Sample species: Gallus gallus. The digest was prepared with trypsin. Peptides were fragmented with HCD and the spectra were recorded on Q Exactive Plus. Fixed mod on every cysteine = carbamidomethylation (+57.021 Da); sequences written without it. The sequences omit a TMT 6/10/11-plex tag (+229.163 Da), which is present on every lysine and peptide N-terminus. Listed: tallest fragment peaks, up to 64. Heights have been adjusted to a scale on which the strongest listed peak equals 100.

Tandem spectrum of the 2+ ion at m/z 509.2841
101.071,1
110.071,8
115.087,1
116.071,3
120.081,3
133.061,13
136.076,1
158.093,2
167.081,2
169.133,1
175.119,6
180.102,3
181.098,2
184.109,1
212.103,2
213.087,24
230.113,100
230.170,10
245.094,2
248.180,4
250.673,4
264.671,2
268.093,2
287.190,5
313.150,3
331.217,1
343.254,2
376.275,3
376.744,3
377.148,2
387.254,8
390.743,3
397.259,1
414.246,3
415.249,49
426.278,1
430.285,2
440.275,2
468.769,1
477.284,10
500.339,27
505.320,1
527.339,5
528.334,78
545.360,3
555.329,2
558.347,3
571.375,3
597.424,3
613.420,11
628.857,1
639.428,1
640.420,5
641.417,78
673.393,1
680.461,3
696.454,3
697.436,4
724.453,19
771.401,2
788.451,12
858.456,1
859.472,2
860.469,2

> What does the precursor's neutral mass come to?
That works out to 1016.554 Da: (m/z − 1.00728) × 2.

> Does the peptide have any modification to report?
The answer is yes: oxidation on M5.

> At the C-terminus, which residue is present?
It is asparagine (N).

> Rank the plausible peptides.
GQILM[Oxidation]PN, probability 0.99

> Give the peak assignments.
y1	133.061
y2	230.113
y3	377.148
b1	287.190
b2	415.249
b3	528.334
b4	641.417
b5	788.451
y2-H2O	212.103
y2-NH3	213.087
y3-CH4SO	313.150
b5-CH4SO	724.453
a2	387.254
a3	500.339
a4	613.420
precursor-CH4SO++	477.284
M[Oxidation]P internal	245.094
imm Q	101.071
cleaved tag	230.170